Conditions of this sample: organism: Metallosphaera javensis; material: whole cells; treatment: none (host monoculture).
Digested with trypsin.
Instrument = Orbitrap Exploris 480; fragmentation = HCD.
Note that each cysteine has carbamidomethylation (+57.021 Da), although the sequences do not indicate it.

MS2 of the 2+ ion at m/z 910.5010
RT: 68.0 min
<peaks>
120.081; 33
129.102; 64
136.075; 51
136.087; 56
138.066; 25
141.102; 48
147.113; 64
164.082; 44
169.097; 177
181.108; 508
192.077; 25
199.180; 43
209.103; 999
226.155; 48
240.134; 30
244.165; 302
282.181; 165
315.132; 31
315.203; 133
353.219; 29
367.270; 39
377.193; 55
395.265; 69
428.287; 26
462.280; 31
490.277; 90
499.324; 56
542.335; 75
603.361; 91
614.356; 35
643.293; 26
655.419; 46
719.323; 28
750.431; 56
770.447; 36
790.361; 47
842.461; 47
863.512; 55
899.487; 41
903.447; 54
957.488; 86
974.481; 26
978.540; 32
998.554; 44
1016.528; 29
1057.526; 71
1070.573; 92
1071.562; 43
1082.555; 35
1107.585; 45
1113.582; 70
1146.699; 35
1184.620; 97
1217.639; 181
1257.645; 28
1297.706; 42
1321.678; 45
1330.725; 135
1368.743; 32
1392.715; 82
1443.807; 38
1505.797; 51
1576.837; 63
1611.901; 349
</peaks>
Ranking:
#1 HAPAIIFIDEVDAIAPK, probability 0.99
Mods: none | Chemical formula: C85H134N20O24 | Calculated mass: 1818.9880 Da | Precursor mass error: -0.3 ppm | Explained intensity: 80% | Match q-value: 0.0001 | Order not fixed by the main ion series: H1-A2, P3-A4
Fragment ions:
<peaks>
120.081; 33 <imm. F>
129.102; 64 <y(1)-H2O>
136.075; 51 <unassigned>
136.087; 56 <unassigned>
138.066; 25 <unassigned>
141.102; 48 <AP-CO internal>
147.113; 64 <y(1)>
164.082; 44 <unassigned>
169.097; 177 <AP internal>
181.108; 508 <a(2)>
192.077; 25 <unassigned>
199.180; 43 <unassigned>
209.103; 999 <b(2)>
226.155; 48 <y(2)-H2O>
240.134; 30 <APA internal>
244.165; 302 <y(2)>
282.181; 165 <PAI internal>
315.132; 31 <unassigned>
315.203; 133 <y(3)>
353.219; 29 <APAI internal>
367.270; 39 <unassigned>
377.193; 55 <b(4)>
395.265; 69 <PAII internal>
428.287; 26 <y(4)>
462.280; 31 <a(5)>
490.277; 90 <b(5)>
499.324; 56 <y(5)>
542.335; 75 <PAIIF internal>
603.361; 91 <b(6)>
614.356; 35 <y(6)>
643.293; 26 <unassigned>
655.419; 46 <PAIIFI internal>
719.323; 28 <unassigned>
750.431; 56 <b(7)>
770.447; 36 <unassigned>
790.361; 47 <unassigned>
842.461; 47 <y(8)>
863.512; 55 <b(8)>
899.487; 41 <unassigned>
903.447; 54 <unassigned>
957.488; 86 <y(9)>
974.481; 26 <unassigned>
978.540; 32 <b(9)>
998.554; 44 <unassigned>
1016.528; 29 <unassigned>
1057.526; 71 <unassigned>
1070.573; 92 <y(10)>
1071.562; 43 <unassigned>
1082.555; 35 <unassigned>
1107.585; 45 <b(10)>
1113.582; 70 <unassigned>
1146.699; 35 <unassigned>
1184.620; 97 <unassigned>
1217.639; 181 <y(11)>
1257.645; 28 <unassigned>
1297.706; 42 <unassigned>
1321.678; 45 <b(12)>
1330.725; 135 <y(12)>
1368.743; 32 <unassigned>
1392.715; 82 <b(13)>
1443.807; 38 <y(13)>
1505.797; 51 <b(14)>
1576.837; 63 <b(15)>
1611.901; 349 <y(15)>
</peaks>